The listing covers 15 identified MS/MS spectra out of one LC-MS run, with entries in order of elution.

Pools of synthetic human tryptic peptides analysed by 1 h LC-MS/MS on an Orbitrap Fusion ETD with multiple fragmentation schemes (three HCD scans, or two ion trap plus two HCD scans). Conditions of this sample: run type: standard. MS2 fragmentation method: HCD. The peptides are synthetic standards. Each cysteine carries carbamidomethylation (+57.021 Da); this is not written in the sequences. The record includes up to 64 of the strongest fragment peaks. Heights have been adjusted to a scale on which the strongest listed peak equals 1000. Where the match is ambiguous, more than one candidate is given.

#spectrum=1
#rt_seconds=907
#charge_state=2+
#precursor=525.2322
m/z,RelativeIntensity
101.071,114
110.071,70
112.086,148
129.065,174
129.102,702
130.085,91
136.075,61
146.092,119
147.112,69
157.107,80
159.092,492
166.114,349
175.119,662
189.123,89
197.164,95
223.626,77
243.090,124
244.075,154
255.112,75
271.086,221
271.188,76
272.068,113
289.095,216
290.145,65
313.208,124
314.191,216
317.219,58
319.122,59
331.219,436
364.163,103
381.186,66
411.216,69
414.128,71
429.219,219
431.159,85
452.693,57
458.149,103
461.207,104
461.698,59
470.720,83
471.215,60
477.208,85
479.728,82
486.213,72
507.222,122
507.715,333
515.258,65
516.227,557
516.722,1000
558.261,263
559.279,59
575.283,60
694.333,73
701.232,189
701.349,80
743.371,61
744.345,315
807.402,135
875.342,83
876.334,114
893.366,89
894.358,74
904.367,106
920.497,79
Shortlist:
#1 QCWEDRR - 99%
Mass error: -1.0 ppm; Share of listed intensity explained: 57%; Bonds covered: 5 of 6
Assigned peaks:
101.07  a1
112.09  Imm-R-NH3
157.11  y1-H2O
159.09  Imm-W
175.12  y1
271.09  b2-H2O
272.07  b2-NH3
289.10  b2
313.21  y2-H2O
314.19  y2-NH3
331.22  y2
381.19  y5(2+)
429.22  y3-NH3
452.69  y6-NH3(2+)
458.15  b3-NH3
461.21  y6(2+)
516.23  p-H2O(2+)
516.72  p-NH3(2+)
558.26  y4-NH3
575.28  y4
701.23  b5-H2O
744.35  y5-NH3
875.34  b6
904.37  y6-NH3

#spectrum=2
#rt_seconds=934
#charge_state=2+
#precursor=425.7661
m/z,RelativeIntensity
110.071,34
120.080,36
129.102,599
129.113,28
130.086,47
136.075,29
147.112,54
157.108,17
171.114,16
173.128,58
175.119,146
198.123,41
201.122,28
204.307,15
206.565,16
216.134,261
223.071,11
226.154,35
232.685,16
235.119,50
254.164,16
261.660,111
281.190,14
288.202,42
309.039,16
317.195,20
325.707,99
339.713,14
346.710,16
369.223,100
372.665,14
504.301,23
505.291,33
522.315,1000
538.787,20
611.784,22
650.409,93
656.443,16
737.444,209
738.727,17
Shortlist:
#1 ISKPHLR - 98%
Mass error: -1.0 ppm; Share of listed intensity explained: 71%; Bonds covered: 5 of 6
Assigned peaks:
110.07  Imm-H
129.11  Imm-R
157.11  y1-H2O
173.13  a2
175.12  y1
198.12  int(SK-H2O)
201.12  b2
216.13  int(SK)
226.15  int(KP)
235.12  int(PH)
261.66  y4(2+)
288.20  y2
317.20  y5-NH3(2+)
325.71  y5(2+)
369.22  y6(2+)
504.30  y4-H2O
505.29  y4-NH3
522.32  y4
650.41  y5
737.44  y6

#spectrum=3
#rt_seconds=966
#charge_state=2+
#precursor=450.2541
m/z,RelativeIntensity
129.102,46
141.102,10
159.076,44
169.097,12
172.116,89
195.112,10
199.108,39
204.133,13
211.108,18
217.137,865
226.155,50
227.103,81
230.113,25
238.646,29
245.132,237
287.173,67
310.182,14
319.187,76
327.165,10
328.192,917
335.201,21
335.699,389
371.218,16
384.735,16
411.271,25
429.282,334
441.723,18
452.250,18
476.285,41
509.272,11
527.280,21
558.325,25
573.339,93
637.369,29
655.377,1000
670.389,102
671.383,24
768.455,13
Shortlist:
#1 MIPEPKGK - 99%
Mass error: -1.1 ppm; Share of listed intensity explained: 78%; Bonds covered: 5 of 7
Assigned peaks:
129.10  y1-H2O
199.11  int(PE-CO)
204.13  y2
217.14  a2
226.16  int(PK)
227.10  int(PE)
245.13  b2
319.19  y6-H2O(2+)
328.19  y6(2+)
384.74  y7(2+)
411.27  y4-H2O
429.28  y4
452.25  int(PEPK)
509.27  int(PEPKG)
558.33  y5
637.37  y6-H2O
655.38  y6
768.46  y7

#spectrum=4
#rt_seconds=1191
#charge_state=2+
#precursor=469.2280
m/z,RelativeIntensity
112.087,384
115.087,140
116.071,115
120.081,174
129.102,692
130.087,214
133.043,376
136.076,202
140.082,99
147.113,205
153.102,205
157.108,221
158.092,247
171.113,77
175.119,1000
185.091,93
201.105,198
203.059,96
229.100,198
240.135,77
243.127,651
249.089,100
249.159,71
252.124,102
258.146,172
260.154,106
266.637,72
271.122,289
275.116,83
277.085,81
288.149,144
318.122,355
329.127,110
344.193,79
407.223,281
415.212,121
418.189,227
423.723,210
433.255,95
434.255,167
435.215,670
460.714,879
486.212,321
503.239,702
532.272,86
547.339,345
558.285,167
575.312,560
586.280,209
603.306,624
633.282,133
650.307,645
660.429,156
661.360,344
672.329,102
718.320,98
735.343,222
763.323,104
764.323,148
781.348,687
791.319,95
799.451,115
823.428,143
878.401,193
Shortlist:
#1 RMFPACR - 99%
Mass error: -0.8 ppm; Share of listed intensity explained: 60%; Bonds covered: 6 of 6
Assigned peaks:
112.09  Imm-R-NH3
120.08  Imm-F
133.04  Imm-C(cam)
157.11  y1-H2O
158.09  y1-NH3
175.12  y1
252.12  y4(2+)
260.15  a2
266.64  b4(2+)
271.12  b2-NH3
288.15  b2
318.12  y2-NH3
329.13  int(PAC)
407.22  a3
418.19  b3-NH3
435.22  b3
460.71  p-NH3(2+)
486.21  y4-NH3
503.24  y4
532.27  b4
575.31  a5
586.28  b5-NH3
603.31  b5
633.28  y5-NH3
650.31  y5
764.32  y6-NH3
781.35  y6

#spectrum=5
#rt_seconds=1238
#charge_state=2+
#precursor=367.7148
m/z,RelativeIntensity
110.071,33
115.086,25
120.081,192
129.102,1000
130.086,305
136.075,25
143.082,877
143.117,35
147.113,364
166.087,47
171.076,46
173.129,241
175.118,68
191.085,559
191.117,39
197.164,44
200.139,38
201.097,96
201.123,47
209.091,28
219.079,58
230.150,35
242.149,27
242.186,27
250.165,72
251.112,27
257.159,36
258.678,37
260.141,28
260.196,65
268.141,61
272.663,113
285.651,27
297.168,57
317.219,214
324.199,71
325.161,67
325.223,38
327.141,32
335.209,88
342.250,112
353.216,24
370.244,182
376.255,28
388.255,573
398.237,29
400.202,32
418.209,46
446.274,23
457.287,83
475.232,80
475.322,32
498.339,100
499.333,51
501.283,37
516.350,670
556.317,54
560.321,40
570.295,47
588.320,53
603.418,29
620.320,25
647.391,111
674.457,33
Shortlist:
#1 SMKAGLK - 99%
Mass error: -0.8 ppm; Share of listed intensity explained: 61%; Bonds covered: 6 of 6
Assigned peaks:
129.10  y1-H2O
130.09  y1-NH3
147.11  y1
191.09  a2
200.14  int(KA)
201.10  b4-NH3(2+)
219.08  b2
242.15  int(AGL)
242.19  y2-H2O
250.17  y5-NH3(2+)
257.16  int(KAG)
258.68  y5(2+)
260.14  int(MK)
260.20  y2
317.22  y3
324.20  y6(2+)
370.24  y4-H2O
388.26  y4
400.20  b4-H2O
418.21  b4
475.23  b5
516.35  y5
560.32  a6
588.32  b6
647.39  y6

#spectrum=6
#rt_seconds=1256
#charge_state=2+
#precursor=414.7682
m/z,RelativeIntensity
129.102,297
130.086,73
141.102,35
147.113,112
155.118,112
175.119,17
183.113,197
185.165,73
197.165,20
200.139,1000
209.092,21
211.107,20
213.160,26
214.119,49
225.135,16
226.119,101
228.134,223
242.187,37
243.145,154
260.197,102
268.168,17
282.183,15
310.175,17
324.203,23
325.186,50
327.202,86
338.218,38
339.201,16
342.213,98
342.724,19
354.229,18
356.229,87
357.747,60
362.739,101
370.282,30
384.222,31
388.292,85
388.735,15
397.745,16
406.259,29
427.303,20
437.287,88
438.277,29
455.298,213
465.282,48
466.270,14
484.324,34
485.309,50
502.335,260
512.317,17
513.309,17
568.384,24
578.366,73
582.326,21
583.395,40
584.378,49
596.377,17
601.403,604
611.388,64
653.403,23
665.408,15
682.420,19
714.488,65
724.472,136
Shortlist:
#1 NLVNKLK - 99%
Mass error: -1.3 ppm; Share of listed intensity explained: 72%; Bonds covered: 6 of 6
Assigned peaks:
129.10  y1-H2O
130.09  y1-NH3
147.11  y1
185.17  int(LV-CO)
200.14  a2
211.11  b2-NH3
213.16  int(LV)
214.12  int(VN)
228.13  b2
242.19  y2-H2O
243.15  int(NK)
260.20  y2
310.18  b3-NH3
327.20  b3
342.21  int(VNK)
356.23  int(NKL)
357.75  y6(2+)
370.28  y3-H2O
388.29  y3
406.26  p-NH3(2+)
455.30  int(LVNK)
484.32  y4-H2O
485.31  y4-NH3
502.34  y4
584.38  y5-NH3
601.40  y5
682.42  b6
714.49  y6

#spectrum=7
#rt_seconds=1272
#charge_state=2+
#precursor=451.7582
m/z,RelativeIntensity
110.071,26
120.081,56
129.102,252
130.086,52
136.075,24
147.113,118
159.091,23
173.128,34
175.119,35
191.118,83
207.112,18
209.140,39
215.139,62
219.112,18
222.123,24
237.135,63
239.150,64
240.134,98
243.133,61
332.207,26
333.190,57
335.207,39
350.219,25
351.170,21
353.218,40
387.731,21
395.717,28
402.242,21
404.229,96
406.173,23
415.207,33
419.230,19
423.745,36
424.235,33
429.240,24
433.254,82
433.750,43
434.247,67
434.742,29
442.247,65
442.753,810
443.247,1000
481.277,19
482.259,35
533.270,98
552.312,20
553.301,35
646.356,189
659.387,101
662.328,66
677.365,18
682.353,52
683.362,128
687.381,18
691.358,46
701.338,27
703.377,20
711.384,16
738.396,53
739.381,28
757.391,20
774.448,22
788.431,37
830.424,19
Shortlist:
#1 QKLEAWK - 99%
Mass error: -0.3 ppm; Share of listed intensity explained: 67%; Bonds covered: 6 of 6
Assigned peaks:
129.10  y1-H2O
130.09  y1-NH3
147.11  y1
159.09  Imm-W
215.14  int(LE-CO)
239.15  b2-H2O
240.13  b2-NH3
243.13  int(LE)
333.19  y2
353.22  b3-NH3
387.73  y6(2+)
404.23  y3
442.75  p-H2O(2+)
443.25  p-NH3(2+)
481.28  b4-H2O
482.26  b4-NH3
533.27  y4
552.31  b5-H2O
553.30  b5-NH3
646.36  y5
738.40  b6-H2O
739.38  b6-NH3
774.45  y6

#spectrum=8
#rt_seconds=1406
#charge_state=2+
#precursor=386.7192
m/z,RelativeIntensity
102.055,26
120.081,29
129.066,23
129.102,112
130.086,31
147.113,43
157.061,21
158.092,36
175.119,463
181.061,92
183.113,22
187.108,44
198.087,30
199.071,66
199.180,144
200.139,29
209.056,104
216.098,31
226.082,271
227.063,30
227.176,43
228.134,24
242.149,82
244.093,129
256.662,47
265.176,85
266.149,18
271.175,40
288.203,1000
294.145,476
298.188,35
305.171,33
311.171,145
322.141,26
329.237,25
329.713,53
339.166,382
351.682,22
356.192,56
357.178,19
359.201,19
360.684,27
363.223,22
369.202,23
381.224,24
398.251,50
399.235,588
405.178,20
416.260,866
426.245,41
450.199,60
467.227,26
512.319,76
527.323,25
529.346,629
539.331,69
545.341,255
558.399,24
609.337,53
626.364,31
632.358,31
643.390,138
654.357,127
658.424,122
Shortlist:
#1 ENLQLR - 99%
Mass error: -0.1 ppm; Share of listed intensity explained: 67%; Bonds covered: 5 of 5
Assigned peaks:
102.06  a1
158.09  y1-NH3
175.12  y1
200.14  int(NL-CO)
216.10  a2
226.08  b2-H2O
227.06  b2-NH3
228.13  int(NL)
242.15  int(LQ)
244.09  b2
256.66  y4-NH3(2+)
265.18  y4(2+)
271.18  y2-NH3
288.20  y2
339.17  b3-H2O
356.19  int(NLQ)
357.18  b3
398.25  y3-H2O
399.24  y3-NH3
416.26  y3
467.23  b4-H2O
512.32  y4-NH3
529.35  y4
626.36  y5-NH3
643.39  y5

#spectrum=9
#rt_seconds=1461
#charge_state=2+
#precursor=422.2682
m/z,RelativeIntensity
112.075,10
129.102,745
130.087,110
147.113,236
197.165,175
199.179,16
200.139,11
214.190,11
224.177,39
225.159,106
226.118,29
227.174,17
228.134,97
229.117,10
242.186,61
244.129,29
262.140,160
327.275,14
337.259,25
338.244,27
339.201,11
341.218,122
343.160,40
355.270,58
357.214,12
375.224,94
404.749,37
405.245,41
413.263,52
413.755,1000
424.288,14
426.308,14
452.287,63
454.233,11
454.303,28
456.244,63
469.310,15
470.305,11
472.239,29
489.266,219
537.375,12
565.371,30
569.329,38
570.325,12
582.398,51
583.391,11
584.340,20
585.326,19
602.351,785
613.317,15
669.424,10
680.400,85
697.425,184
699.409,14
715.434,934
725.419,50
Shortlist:
#1 KLINLDK - 99%
Mass error: -0.8 ppm; Share of listed intensity explained: 92%; Bonds covered: 6 of 6
Assigned peaks:
129.10  y1-H2O
130.09  y1-NH3
147.11  y1
199.18  int(LI-CO)
200.14  int(IN-CO)
214.19  a2
224.18  b2-H2O
225.16  b2-NH3
227.17  int(LI)
228.13  int(IN)
229.12  int(LD)
242.19  b2
244.13  y2-H2O
262.14  y2
327.28  a3
337.26  b3-H2O
338.24  b3-NH3
341.22  int(LIN)
343.16  int(NLD)
355.27  b3
357.21  y3-H2O
375.22  y3
413.26  p-H2O(2+)
413.76  p-NH3(2+)
452.29  b4-NH3
454.30  int(LINL)
456.24  int(INLD)
469.31  b4
472.24  y4-NH3
489.27  y4
565.37  b5-NH3
582.40  b5
584.34  y5-H2O
585.33  y5-NH3
602.35  y5
669.42  a6
680.40  b6-NH3
697.43  b6
715.43  y6

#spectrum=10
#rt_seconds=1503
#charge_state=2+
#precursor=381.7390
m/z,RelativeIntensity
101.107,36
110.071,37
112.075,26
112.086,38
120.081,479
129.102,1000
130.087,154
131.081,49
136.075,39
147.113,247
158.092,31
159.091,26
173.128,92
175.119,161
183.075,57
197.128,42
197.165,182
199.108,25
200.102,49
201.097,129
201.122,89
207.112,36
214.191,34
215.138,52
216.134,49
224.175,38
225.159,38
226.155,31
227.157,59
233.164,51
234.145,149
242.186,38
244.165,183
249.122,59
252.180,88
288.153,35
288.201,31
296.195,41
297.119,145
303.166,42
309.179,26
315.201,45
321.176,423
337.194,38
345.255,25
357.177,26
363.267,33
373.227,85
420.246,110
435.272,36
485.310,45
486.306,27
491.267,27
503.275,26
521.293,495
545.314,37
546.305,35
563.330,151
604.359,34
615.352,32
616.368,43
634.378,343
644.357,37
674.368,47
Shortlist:
#1 KITVSSK - 99%
Mass error: -1.6 ppm; Share of listed intensity explained: 53%; Bonds covered: 6 of 6
Assigned peaks:
101.11  a1
129.10  y1-H2O
130.09  y1-NH3
147.11  y1
214.19  a2
216.13  y2-H2O
224.18  b2-H2O
225.16  b2-NH3
234.15  y2
242.19  b2
288.15  int(TVS)
303.17  y3-H2O
309.18  y6-NH3(2+)
321.18  y3
373.23  p-NH3(2+)
420.25  y4
521.29  y5
616.37  b6
634.38  y6

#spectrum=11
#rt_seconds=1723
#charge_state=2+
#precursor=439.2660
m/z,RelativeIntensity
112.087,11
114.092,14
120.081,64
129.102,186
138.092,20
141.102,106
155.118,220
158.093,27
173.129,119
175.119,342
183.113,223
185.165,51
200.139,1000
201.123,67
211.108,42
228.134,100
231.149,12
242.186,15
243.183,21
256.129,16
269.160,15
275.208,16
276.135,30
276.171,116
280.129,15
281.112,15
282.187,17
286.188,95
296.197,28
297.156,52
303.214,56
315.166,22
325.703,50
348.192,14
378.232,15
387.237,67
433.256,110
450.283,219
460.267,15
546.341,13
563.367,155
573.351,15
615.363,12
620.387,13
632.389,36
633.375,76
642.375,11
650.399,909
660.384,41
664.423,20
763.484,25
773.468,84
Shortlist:
#1 NISIFKR - 99%
Mass error: -0.8 ppm; Share of listed intensity explained: 79%; Bonds covered: 6 of 6
Assigned peaks:
112.09  Imm-R-NH3
120.08  Imm-F
158.09  y1-NH3
173.13  int(IS-CO)
175.12  y1
183.11  int(IS-H2O)
200.14  a2
201.12  int(IS)
211.11  b2-NH3
228.13  b2
276.17  int(FK)
282.19  y4(2+)
286.19  y2-NH3
297.16  b3-H2O
303.21  y2
315.17  b3
325.70  y5(2+)
348.19  int(SIF)
433.26  y3-NH3
450.28  y3
546.34  y4-NH3
563.37  y4
632.39  y5-H2O
633.38  y5-NH3
650.40  y5
763.48  y6

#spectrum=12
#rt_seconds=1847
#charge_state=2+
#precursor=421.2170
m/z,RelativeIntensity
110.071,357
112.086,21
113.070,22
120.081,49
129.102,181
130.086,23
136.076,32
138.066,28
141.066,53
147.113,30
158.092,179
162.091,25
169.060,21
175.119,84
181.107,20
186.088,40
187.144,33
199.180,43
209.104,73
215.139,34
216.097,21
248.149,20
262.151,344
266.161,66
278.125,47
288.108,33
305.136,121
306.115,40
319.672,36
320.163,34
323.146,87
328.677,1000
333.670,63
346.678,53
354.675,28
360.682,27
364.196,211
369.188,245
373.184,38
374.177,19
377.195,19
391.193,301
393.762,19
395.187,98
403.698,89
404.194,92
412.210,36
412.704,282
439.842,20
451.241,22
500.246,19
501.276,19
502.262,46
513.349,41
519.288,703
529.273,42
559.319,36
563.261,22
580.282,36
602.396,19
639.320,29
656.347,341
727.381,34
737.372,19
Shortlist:
#1 NAHKESR - 99%
Mass error: -0.9 ppm; Share of listed intensity explained: 73%; Bonds covered: 6 of 6
Assigned peaks:
110.07  Imm-H
112.09  Imm-R-NH3
158.09  a2
169.06  b2-NH3
175.12  y1
181.11  int(AH-CO)
186.09  b2
209.10  int(AH)
262.15  y2
266.16  int(HK)
305.14  b3-H2O
319.67  y5-H2O(2+)
320.16  y5-NH3(2+)
323.15  b3
328.68  y5(2+)
364.20  y6(2+)
373.18  y3-H2O
391.19  y3
412.21  p-H2O(2+)
412.70  p-NH3(2+)
451.24  b4
501.28  y4-H2O
502.26  y4-NH3
519.29  y4
563.26  b5-NH3
580.28  b5
639.32  y5-NH3
656.35  y5
727.38  y6

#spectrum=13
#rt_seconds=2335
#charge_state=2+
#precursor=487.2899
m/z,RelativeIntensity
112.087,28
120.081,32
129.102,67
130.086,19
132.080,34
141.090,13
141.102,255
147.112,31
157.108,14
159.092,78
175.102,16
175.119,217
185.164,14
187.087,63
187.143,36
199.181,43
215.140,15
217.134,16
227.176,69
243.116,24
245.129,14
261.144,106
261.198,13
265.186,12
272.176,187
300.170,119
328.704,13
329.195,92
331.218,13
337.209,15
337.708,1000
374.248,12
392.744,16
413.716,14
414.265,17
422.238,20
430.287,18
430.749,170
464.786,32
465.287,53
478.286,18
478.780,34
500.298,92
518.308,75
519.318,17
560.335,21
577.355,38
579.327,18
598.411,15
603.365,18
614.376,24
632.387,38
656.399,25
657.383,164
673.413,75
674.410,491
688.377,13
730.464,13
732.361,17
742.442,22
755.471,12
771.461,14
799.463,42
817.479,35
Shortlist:
#1 LWPFVRR - 99%
Mass error: -0.5 ppm; Share of listed intensity explained: 67%; Bonds covered: 6 of 6
Assigned peaks:
112.09  Imm-R-NH3
120.08  Imm-F
157.11  y1-H2O
159.09  Imm-W
175.12  y1
217.13  int(PF-CO)
245.13  int(PF)
272.18  a2
300.17  b2
329.20  y5-NH3(2+)
331.22  y2
337.71  y5(2+)
422.24  y6-NH3(2+)
430.29  y3
430.75  y6(2+)
478.29  p-H2O(2+)
478.78  p-NH3(2+)
500.30  int(PFVR)
560.34  y4-NH3
577.36  y4
657.38  y5-NH3
674.41  y5
771.46  a6
799.46  b6

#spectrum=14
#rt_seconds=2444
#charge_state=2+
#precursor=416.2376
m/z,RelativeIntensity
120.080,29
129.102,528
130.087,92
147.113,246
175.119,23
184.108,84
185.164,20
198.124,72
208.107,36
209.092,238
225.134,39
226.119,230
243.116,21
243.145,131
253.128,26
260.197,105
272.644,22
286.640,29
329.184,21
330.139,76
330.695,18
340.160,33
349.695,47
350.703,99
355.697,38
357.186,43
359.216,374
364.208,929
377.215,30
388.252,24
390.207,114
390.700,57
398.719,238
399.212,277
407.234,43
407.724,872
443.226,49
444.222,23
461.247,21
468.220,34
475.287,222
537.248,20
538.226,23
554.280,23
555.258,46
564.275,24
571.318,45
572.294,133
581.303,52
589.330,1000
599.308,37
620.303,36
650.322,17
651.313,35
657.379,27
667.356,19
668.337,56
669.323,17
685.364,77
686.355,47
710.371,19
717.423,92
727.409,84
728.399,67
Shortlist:
#1 NKNSQLK - 99%
Mass error: -0.4 ppm; Share of listed intensity explained: 60%; Bonds covered: 6 of 6
Assigned peaks:
129.10  y1-H2O
130.09  y1-NH3
147.11  y1
225.13  b2-H2O
226.12  b2-NH3
243.15  b2
260.20  y2
286.64  b5(2+)
329.18  int(SQL)
330.14  int(NSQ)
340.16  b3-NH3
350.70  y6-NH3(2+)
357.19  b3
359.22  y6(2+)
388.25  y3
407.23  p-H2O(2+)
407.72  p-NH3(2+)
443.23  int(NSQL)
444.22  b4
475.29  y4
555.26  b5-NH3
571.32  y5-H2O
589.33  y5
667.36  b6-H2O
668.34  b6-NH3
685.36  b6
717.42  y6

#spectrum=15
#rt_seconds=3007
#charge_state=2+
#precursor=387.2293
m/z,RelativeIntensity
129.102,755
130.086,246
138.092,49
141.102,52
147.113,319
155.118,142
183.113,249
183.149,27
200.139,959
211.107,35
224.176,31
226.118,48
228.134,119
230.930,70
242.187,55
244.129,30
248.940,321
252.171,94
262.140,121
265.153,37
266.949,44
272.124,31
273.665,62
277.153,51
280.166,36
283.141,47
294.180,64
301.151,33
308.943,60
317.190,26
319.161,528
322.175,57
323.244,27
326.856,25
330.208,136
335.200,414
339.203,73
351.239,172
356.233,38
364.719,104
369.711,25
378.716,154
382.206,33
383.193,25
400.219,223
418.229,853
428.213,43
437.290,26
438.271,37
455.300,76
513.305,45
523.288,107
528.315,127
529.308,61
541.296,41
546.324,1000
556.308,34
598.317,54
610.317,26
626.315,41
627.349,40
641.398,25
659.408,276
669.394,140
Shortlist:
#1 NLKVGDK - 99%
Mass error: -0.3 ppm; Share of listed intensity explained: 69%; Bonds covered: 6 of 6
Assigned peaks:
129.10  y1-H2O
130.09  y1-NH3
147.11  y1
200.14  a2
211.11  b2-NH3
228.13  b2
242.19  int(LK)
244.13  y2-H2O
262.14  y2
265.15  y5-NH3(2+)
272.12  int(VGD)
273.67  y5(2+)
301.15  y3-H2O
319.16  y3
330.21  y6(2+)
339.20  b3-NH3
356.23  b3
378.72  p-NH3(2+)
400.22  y4-H2O
418.23  y4
437.29  b4-H2O
438.27  b4-NH3
455.30  b4
528.32  y5-H2O
546.32  y5
610.32  b6-NH3
627.35  b6
641.40  y6-H2O
659.41  y6